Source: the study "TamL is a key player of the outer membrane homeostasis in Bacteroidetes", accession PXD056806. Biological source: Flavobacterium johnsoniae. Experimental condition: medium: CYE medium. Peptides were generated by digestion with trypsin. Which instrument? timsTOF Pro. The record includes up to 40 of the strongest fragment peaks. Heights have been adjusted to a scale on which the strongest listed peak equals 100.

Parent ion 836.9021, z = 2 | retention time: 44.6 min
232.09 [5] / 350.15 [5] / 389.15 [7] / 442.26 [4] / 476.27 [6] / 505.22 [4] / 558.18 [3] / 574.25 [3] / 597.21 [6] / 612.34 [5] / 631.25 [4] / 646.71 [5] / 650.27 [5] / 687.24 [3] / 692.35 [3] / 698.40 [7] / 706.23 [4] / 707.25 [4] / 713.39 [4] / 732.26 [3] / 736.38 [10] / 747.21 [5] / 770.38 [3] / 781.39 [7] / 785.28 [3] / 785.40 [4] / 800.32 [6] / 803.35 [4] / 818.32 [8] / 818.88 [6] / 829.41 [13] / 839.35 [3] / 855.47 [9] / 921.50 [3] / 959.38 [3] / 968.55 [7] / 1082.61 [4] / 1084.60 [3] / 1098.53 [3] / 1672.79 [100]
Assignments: 855.47 y8, 968.55 y9 +I, 1082.61 y10 +N, 389.15 b3 +DSW, 818.32 b7, 442.26 y4-NH3, 476.27 y9-NH3^2, 770.38 y14-H2O^2, 687.24 b6-H2O, 800.32 b7-H2O, 959.38 b9-NH3, 1672.79 prec
Ranking:
  DSWSDNISATHIQAK (probable, 90%)
Formula: C71H109N21O26
Theoretical neutral mass: 1671.7853 Da
Error: +2.6 ppm
Species: Flavobacterium johnsoniae
Precursor neutral mass: 1671.790 Da
Residues whose order the peaks leave open: D1-W3, S4-D5, S8-K15